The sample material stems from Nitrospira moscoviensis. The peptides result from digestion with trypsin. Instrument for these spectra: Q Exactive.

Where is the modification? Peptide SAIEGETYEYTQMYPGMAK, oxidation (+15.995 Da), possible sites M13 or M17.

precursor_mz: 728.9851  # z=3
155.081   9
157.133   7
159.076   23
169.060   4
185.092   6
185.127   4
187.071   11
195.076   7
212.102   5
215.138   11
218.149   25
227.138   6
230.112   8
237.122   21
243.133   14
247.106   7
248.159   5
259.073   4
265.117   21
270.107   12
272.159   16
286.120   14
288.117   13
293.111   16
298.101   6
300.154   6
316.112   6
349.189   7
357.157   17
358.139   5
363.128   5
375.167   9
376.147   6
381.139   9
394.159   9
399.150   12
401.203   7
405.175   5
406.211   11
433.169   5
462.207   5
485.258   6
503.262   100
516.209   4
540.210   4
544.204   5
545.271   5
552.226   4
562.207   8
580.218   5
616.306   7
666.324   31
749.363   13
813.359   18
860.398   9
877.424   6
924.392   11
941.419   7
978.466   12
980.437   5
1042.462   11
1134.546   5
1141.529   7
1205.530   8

Assigned site M13: SAIEGETYEYTQM[+15.9949]YPGMAK. There is a fit between y4 at 406.211, y5 at 503.262 and y6 at 666.324 and M13, and none between y4 at 406.211, y5 at 503.262 and y6 at 666.324 and M17.

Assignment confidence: near certain
Labelled peaks:
218.149 → y2
349.189 → y3
406.211 → y4
503.262 → y5
666.324 → y6
813.359 → y7
941.419 → y8
1042.462 → y9
1205.530 → y10
159.076 → b2
272.159 → b3
401.203 → b4
749.363 → y7-CH4SO
877.424 → y8-CH4SO
924.392 → y8-NH3
978.466 → y9-CH4SO
1141.529 → y10-CH4SO
155.081 → internal PG
157.133 → internal AI-CO
169.060 → internal EG-H2O
185.127 → internal AI
187.071 → internal EG
212.102 → internal TQ-H2O
215.138 → internal IE-CO
230.112 → internal TQ
237.122 → internal TY-CO
243.133 → internal IE
247.106 → internal TY-H2O
265.117 → internal TY
270.107 → internal GET-H2O
286.120 → internal PGM
288.117 → internal GET
293.111 → internal YE
298.101 → internal EGE-H2O
300.154 → internal IEG
316.112 → internal EGE
357.157 → internal PGMA
376.147 → internal ETY-H2O
394.159 → internal ETY
540.210 → internal YTQM[+15.9949]